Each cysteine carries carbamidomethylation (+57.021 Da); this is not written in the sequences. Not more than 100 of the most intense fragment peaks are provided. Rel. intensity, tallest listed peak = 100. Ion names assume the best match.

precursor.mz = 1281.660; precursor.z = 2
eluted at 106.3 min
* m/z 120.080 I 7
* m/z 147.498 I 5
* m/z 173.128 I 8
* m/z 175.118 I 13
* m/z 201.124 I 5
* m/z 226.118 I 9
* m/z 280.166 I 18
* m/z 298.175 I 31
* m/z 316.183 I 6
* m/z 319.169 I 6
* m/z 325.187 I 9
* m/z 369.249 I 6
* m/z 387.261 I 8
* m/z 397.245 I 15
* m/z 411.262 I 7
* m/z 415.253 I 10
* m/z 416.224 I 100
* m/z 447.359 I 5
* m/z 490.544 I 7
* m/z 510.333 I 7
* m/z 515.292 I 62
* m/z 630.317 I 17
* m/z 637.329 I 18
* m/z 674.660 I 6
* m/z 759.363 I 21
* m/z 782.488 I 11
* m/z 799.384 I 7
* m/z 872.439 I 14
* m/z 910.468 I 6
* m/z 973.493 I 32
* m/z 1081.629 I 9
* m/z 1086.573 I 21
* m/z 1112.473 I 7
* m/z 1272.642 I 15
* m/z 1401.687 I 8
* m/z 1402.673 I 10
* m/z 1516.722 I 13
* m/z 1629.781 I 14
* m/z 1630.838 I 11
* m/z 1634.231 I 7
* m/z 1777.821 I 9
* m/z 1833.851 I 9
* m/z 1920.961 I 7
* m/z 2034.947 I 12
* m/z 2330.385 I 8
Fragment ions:
175.12,y1
319.17,y3
416.22,y4
515.29,y5
630.32,y6
759.36,y7
872.44,y8
973.49,y9
1086.57,y10
1272.64,y11
1401.69,y12
1516.72,y13
1629.78,y14
1920.96,y17
2034.95,y18
316.18,b3
415.25,b4
298.18,b3-18
397.25,b4-18
510.33,b5-18
387.26,a4
173.13,internal TV-28
201.12,internal TV
120.08,F immonium
Candidates, best first:
* LTTVLNSGFLDEWLTLEDVPSGR (confidence 0.99)
Calculated mass: 2561.3013 Da
Explained intensity: 71%
Bonds covered: 17 of 22
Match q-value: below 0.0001
Taxon: Homo sapiens
Neutral mass: 2561.305 Da

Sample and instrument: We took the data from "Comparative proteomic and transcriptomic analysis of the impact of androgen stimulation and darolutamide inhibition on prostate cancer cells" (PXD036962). Sample: Homo sapiens. The sample: strain: VCaP; material: prostate cancer cell line. Enzymatic digestion was performed using trypsin. Precursors were fragmented using HCD; instrument: Q Exactive Plus.